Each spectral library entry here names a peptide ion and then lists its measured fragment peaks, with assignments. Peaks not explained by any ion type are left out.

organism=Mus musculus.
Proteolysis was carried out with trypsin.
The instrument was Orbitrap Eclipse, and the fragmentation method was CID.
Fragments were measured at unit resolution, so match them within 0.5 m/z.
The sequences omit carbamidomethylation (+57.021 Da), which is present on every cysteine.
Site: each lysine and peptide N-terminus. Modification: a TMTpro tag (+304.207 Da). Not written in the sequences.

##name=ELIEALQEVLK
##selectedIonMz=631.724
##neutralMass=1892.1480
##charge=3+
mass | rel. int. | ion
1101.67 | 2 | b7
973.64 | 10 | b6
860.57 | 7 | b5
792.61 | 5 | y4
790.25 | 1 | b4 13C
789.44 | 5 | b4
721.99 | 78 | b10(2+)
665.45 | 100 | b9(2+)
664.59 | 2 | y3 13C
663.56 | 10 | y3
615.92 | 65 | b8(2+)
565.56 | 3 | y2 13C
564.51 | 46 | y2
551.37 | 7 | b7(2+)
487.45 | 16 | b6(2+)
452.57 | 5 | y1 13C
451.42 | 69 | y1
430.90 | 7 | b5(2+)
Certainty: 99%

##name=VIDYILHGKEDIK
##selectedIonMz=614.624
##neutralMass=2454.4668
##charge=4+
mass | rel. int. | ion
1022.60 | 9 | b6 13C
1021.63 | 46 | b6
908.56 | 43 | b5
831.02 | 4 | y9(2+)
808.50 | 16 | y4
796.45 | 5 | b4 13C
795.48 | 43 | b4
774.47 | 28 | y8(2+)
717.98 | 94 | y7(2+)
679.41 | 16 | y3
669.10 | 29 | b12(3+)
649.41 | 100 | y6(2+)
631.49 | 65 | b11(3+)
593.15 | 23 | b10(3+)
579.82 | 29 | b7(2+)
564.34 | 32 | y2
550.12 | 23 | b9(3+)
516.62 | 25 | y8(3+)
479.01 | 74 | y7(3+)
451.36 | 30 | y1
404.32 | 4 | b1
Certainty: 99%

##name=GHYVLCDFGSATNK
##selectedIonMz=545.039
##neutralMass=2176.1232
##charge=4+
mass | rel. int. | ion
807.23 | 68 | b12(2+)
756.30 | 60 | b11(2+)
721.15 | 76 | b10(2+)
566.43 | 24 | y2 13C
565.33 | 100 | y2
452.41 | 25 | y1 13C
451.35 | 95 | y1
381.40 | 61 | b4(2+)
333.89 | 67 | y3(2+)
Certainty: 99%